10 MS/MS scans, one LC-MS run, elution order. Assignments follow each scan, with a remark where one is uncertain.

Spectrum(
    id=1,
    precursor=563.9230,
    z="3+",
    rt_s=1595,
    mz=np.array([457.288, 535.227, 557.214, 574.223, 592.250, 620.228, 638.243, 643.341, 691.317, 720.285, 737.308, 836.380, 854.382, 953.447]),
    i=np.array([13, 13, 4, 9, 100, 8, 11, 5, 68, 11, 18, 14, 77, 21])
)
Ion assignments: y4 = 535.227, y5 +G = 592.250, y6 +V = 691.317, y7 +Y = 854.382, y8 +V = 953.447, b6 = 638.243, b7 +V = 737.308, b8 +V = 836.380, b6-H2O = 620.228, b7-NH3 = 720.285
Best candidate: YSNSDAVVYVGC(cam)GE(me)R
ID confidence: speculative
Next best: YSNSDAVVYVGC(cam)GER(me) (speculative)

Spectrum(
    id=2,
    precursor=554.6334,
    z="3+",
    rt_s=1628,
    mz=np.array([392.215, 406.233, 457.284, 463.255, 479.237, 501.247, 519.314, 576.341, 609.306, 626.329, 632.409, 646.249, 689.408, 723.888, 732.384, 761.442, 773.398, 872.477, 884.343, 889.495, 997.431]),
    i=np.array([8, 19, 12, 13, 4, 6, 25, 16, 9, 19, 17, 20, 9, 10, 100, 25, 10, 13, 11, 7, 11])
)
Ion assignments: y4 = 406.233, y5 +I = 519.314, y6 +I = 632.409, y7 +E = 761.442, y8 +Q = 889.495, y12^2+ = 723.888, b5 = 626.329, b6 +F = 773.398, y8-NH3 = 872.477, b5-NH3 = 609.306, int. PQFQ = 501.247
Best candidate: TNK(cam)PQFQEIIASTK
ID confidence: speculative
Next best: (cam)-TNKPQFQEIIASTK (speculative)

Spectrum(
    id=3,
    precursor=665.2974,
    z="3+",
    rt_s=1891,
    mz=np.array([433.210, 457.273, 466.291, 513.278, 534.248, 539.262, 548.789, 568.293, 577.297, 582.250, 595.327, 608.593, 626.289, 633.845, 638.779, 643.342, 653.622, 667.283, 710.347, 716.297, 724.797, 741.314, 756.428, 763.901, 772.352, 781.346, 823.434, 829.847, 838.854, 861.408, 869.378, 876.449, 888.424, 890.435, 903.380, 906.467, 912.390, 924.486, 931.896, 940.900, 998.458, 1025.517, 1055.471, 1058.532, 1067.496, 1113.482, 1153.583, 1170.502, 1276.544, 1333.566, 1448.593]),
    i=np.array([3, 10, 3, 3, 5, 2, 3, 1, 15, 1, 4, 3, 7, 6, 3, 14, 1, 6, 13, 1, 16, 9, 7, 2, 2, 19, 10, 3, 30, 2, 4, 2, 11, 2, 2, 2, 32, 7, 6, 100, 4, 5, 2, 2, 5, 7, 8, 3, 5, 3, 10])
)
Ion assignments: y4 = 539.262, y5 +S = 626.289, y6 +D = 741.314, y8 +EK = 998.458, y9 +D = 1113.482, y10 +Y = 1276.544, y10^2+ = 638.779, y11 +D(cam) = 1448.593, y11^2+ = 724.797, y12^2+ +L = 781.346, y13^2+ +D = 838.854, y14^2+ +F = 912.390, y14^3+ = 608.593, y15^2+ +G = 940.900, b4 = 433.210, y11-NH3^2+ = 716.297, y13-H2O^2+ = 829.847, y14-H2O^2+ = 903.380, y15-H2O^2+ = 931.896
Best candidate: IGFDLD(cam)YDEKDSSYNR
ID confidence: speculative
Next best: IGFDLDYDEK(cam)DSSYNR (speculative); IGFDLDYD(cam)EKDSSYNR (speculative); IGFDLDYDE(cam)KDSSYNR (speculative)

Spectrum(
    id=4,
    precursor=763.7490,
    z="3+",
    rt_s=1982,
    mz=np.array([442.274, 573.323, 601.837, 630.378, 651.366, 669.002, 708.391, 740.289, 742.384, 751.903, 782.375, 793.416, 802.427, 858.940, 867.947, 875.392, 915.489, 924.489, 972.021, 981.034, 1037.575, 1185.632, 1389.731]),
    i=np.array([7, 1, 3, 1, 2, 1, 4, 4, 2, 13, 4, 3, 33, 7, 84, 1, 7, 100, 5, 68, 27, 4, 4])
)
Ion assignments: y5 = 630.378, y10^2+ = 573.323, y11^2+ +G = 601.837, y12^2+ +V = 651.366, y13^2+ +N = 708.391, y14^2+ +S = 751.903, y15^2+ +T = 802.427, y16^2+ +M = 867.947, y17^2+ +I = 924.489, y18^2+ +L = 981.034, y19^2+ +L = 1037.575, y11-NH3 = 1185.632, y15-H2O^2+ = 793.416, y16-H2O^2+ = 858.940, y17-H2O^2+ = 915.489, y18-H2O^2+ = 972.021
Best candidate: NTLLIMTSNVGSSVIEK(cam)GGRR
ID confidence: fair
Next best: n/a

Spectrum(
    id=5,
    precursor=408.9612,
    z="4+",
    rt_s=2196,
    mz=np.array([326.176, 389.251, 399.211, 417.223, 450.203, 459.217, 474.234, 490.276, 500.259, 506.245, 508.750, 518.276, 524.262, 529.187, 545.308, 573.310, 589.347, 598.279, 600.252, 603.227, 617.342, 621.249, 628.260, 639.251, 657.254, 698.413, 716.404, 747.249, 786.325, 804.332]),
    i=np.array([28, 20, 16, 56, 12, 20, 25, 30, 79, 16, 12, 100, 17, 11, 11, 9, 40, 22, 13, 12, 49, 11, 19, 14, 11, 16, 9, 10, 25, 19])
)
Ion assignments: y5 = 657.254, y6 +F = 804.332, y7^2+ +L = 459.217, y8^2+ +V = 508.750, b3 +RPY = 417.223, b4 +T = 518.276, b5 +V = 617.342, b6 +V = 716.404, y5-H2O = 639.251, y6-H2O = 786.325, y7-H2O^2+ = 450.203, b3-H2O = 399.211, b4-H2O = 500.259, a4 = 490.276, a5 = 589.347, int. LFD(al)E = 529.187
Best candidate: RPYTVVLFDEIEK + an aluminium ion in place of three protons (+23.958 Da) (site open)
ID confidence: good
Next best: n/a
Organism: Arabidopsis thaliana

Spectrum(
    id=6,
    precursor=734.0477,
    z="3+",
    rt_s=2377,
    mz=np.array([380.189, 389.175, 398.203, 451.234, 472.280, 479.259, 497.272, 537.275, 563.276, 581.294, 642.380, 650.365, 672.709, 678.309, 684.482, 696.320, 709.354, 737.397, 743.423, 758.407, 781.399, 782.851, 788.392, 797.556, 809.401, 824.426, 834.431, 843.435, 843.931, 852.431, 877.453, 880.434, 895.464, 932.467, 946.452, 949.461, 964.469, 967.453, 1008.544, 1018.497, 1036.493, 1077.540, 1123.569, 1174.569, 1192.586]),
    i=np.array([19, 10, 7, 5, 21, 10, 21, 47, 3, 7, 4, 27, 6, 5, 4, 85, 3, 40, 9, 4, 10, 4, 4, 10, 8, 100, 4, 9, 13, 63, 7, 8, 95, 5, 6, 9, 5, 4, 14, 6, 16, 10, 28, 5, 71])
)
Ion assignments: y4 = 537.275, y5 +L = 650.365, y6 +S = 737.397, y7 +S = 824.426, y8 +A = 895.464, y9 +I = 1008.544, y10 +D = 1123.569, y16^2+ = 852.431, b5 = 398.203, b6 +V = 497.272, b8 +PN(deam) = 709.354, b11 +GPT = 964.469, b12 +L = 1077.540, b13 +D = 1192.586, y8-H2O = 877.453, y16-H2O^2+ = 843.435, y16-NH3^2+ = 843.931, b5-H2O = 380.189, b6-H2O = 479.259, b11-H2O = 946.452, b13-H2O = 1174.569, int. PN(deam)GPTL = 581.294
Best candidate: GVSGPVPN(deam)GPTLDIASSLYQAR
ID confidence: good
Next best: n/a
Modifications: deamidation on N8 | Molecular formula: C96H154N26O33 | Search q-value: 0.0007

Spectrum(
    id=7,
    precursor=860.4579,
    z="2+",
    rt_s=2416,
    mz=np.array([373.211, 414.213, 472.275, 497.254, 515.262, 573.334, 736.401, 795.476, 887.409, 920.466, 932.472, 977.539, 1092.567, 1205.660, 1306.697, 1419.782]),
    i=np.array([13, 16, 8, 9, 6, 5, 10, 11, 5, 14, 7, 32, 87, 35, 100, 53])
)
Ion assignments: y5 = 573.334, y6 +Y = 736.401, y8 +QL = 977.539, y9 +N(deam) = 1092.567, y10 +I = 1205.660, y11 +T = 1306.697, y12 +I = 1419.782, b3 +NWI = 414.213, b4 +T = 515.262, b4-H2O = 497.254
Best candidate: NWITIN(deam)QLYTVPTR
ID confidence: firm
Next best: n/a
Modifications: deamidation on N6 | Molecular formula: C79H122N20O23 | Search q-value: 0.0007

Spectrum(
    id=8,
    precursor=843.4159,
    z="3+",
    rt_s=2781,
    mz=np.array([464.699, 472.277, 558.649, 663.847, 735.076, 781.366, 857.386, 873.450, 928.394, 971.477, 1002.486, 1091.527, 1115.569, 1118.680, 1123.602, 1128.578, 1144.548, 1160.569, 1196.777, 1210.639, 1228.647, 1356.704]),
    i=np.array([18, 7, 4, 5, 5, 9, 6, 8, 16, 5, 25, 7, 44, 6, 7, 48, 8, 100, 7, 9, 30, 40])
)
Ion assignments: y8 = 873.450, y9 +E = 1002.486, y10 +L = 1115.569, y11 +I = 1228.647, y12 +Q = 1356.704, y20^2+ = 1160.569, b7 = 781.366, b8 +M(ox) = 928.394, b8^2+ = 464.699, y11-H2O = 1210.639
Best candidate: AHPDVFNM(ox)MLQILED(-h2o)GRLTDSK
ID confidence: speculative
Next best: AHPDVFNM(ox)MLQILEDGRLTD(-h2o)SK (speculative); AHPDVFNM(ox)MLQILEDGRLT(-h2o)DSK (speculative)

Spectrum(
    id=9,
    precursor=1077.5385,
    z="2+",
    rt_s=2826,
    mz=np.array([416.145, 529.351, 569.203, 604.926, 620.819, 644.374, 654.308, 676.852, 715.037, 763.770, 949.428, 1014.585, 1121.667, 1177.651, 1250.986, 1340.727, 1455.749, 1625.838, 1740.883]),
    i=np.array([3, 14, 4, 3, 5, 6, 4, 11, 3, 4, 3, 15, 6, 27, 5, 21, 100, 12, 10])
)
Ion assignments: y5 = 529.351, y6 +D = 644.374, y10 = 1014.585, y11 +Y = 1177.651, y12 +Y = 1340.727, y13 +N(deam) = 1455.749, y15 +GI = 1625.838, y16 +D = 1740.883, int. NEDG = 416.145
Best candidate: GINEDGIN(deam)YYSGLIDGLIAR
ID confidence: good
Next best: n/a
Modifications: deamidation on N8 | Molecular formula: C95H148N24O33 | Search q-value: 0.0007

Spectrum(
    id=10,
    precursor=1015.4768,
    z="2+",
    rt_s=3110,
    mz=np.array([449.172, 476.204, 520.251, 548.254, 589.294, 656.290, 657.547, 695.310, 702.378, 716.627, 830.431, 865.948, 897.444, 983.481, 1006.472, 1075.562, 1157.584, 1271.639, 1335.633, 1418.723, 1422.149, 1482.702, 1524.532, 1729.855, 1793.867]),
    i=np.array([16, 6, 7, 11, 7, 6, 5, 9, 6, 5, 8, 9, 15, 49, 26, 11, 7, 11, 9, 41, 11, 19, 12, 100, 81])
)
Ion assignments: y4 = 476.204, y5 +L = 589.294, y6 +I = 702.378, y7 +Q = 830.431, y11 = 1335.633, y12 +F = 1482.702, y15 +PDV = 1793.867, y15^2+ = 897.444, b4 = 449.172, b5 +V = 548.254, b6 +F = 695.310, y11-CH4SO = 1271.639, y15-CH4SO = 1729.855, b11-NH3^2+ = 656.290, a5 = 520.251, p-CH4SO^2+ = 983.481, p-H2O^2+ = 1006.472
Best candidate: (fo)-AHPDVFNMM(ox)LQILEDGR
ID confidence: tentative
Next best: (fo)-AHPDVFNM(ox)MLQILEDGR (speculative)

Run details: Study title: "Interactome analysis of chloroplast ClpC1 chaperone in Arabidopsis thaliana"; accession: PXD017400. Organism: Arabidopsis thaliana. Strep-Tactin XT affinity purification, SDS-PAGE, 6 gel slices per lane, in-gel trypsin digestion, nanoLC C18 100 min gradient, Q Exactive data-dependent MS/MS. Conditions of this sample: material: rosette leaf, StrepTactin affinity eluate. The proteins had been digested by trypsin. Instrument = Q Exactive.